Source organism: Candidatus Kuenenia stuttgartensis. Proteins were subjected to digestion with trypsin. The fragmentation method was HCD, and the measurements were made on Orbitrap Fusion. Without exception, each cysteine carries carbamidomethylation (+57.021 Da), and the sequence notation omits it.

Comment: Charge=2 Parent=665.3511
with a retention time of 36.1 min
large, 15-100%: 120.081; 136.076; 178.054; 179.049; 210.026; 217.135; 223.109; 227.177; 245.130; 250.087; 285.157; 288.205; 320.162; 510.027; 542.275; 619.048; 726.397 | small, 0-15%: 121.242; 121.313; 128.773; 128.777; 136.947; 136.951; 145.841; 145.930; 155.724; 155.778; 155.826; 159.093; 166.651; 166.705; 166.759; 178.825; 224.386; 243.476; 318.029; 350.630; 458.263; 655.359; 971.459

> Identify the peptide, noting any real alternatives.
VGQWAIAIGNPFG
Estimated confidence: 99%

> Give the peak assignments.
223.109 y_2; 320.162 y_3; 285.157 b_3; 542.275 b_5; 655.359 b_6; 726.397 b_7; 120.081 imm(F); 159.093 imm(W)

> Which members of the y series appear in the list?
y2 and y3.

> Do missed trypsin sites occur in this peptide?
Missed cleavages: none.